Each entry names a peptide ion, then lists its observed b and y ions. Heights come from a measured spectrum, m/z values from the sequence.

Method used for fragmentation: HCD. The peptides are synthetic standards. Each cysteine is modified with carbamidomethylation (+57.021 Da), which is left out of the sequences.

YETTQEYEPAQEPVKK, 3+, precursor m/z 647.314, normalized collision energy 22
147.113 30 y1
293.113 503 b2
394.161 69 b3
448.764 244 y8^2
471.329 25 y4
513.285 20 y9^2
594.817 49 y10^2
600.372 22 y5
623.267 45 b5
659.338 71 y11^2
723.367 95 y12^2
728.430 24 y6
752.310 42 b6
773.891 175 y13^2
824.415 999 y14^2
888.936 139 y15^2
896.520 127 y8
1044.416 27 b8

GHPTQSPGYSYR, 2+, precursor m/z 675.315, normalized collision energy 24
175.119 13 y1
195.088 745 b2
292.140 17 b3
393.188 24 b4
425.214 10 y3
521.247 27 b5
578.275 610 y10^2
608.279 41 b6
646.805 23 y11^2
742.352 89 y6
829.384 87 y7
925.416 8 b9
957.442 57 y8
1058.490 64 y9
1155.543 999 y10

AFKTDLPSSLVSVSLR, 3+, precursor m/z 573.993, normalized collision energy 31
175.119 53 y1
219.113 24 b2
288.203 24 y2
330.706 18 y6^2
375.235 147 y3
387.213 41 b7^2
430.729 12 b8^2
448.255 10 b4
474.303 188 y4
522.806 30 y10^2
561.336 999 y5
579.348 12 y11^2
660.404 605 y6
676.366 255 b6
716.888 4 b14^2
751.433 6 y14^2
773.488 80 y7
860.520 78 y8
947.483 157 b9
1044.605 16 y10
1060.567 82 b10

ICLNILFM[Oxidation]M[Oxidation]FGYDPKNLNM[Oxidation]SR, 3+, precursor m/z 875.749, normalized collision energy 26
175.119 42 y1
262.151 20 y2
274.122 999 b2
387.206 205 b3
409.186 15 y3
488.256 455 y8^2
501.249 427 b4
523.229 77 y4
545.769 46 y9^2
614.333 301 b5
636.313 50 y5
655.812 76 y11^2
727.417 65 b6
729.346 49 y12^2
750.356 135 y6
802.863 99 y13^2
874.486 30 b7
876.381 132 y14^2
949.915 552 y15^2
975.504 951 y8
1006.457 872 y16^2
1062.999 236 y17^2
1090.531 78 y9
1120.021 325 y18^2
1168.556 80 b9
1176.563 400 y19^2
1182.548 33 b19^2
1253.594 26 y10
1256.578 86 y20^2
1310.616 65 y11
1457.684 44 y12
1650.736 19 b13

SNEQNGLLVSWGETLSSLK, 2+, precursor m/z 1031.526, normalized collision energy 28
147.113 40 y1
331.125 78 b3
347.229 54 y3
434.261 60 y4
630.248 56 b6
648.393 79 y6
743.332 240 b7
834.457 263 y8
856.416 46 b8
866.467 70 y16^2
955.484 163 b9
1020.536 259 y9
1107.568 999 y10
1206.636 460 y11
1319.721 506 y12
1489.826 86 y14
1603.869 51 y15

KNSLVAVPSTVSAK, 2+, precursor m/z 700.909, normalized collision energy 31
147.113 80 y1
218.150 78 y2
243.145 141 b2
305.182 186 y3
330.177 56 b3
404.250 55 y4
405.248 8 b8^2
443.261 85 b4
505.298 32 y5
542.330 173 b5
592.330 33 y6
592.338 33 b12^2
613.367 133 b6
689.383 999 y7
712.435 349 b7
788.451 236 y8
859.488 631 y9
958.557 403 y10
997.568 34 b10
1071.641 96 y11
1096.636 32 b11
1158.673 198 y12
1183.668 25 b12
1254.705 40 b13
1272.716 136 y13

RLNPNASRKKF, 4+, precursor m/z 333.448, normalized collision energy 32
166.086 334 y1
270.192 818 b2
294.181 105 y2
316.519 85 y8^3
368.727 258 y6^2
384.235 999 b3
392.228 69 y10^3
425.748 273 y7^2
474.275 141 y8^2
665.409 187 y5
736.446 215 y6
850.489 332 y7

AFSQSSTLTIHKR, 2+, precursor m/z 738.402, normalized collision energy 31
175.119 677 y1
219.113 430 b2
440.273 450 y3
553.357 269 y4
629.349 722 y11^2
654.405 449 y5
702.883 367 y12^2
767.489 344 y6
868.536 375 y7
955.568 508 y8
1042.600 999 y9
1170.659 241 y10
1257.691 329 y11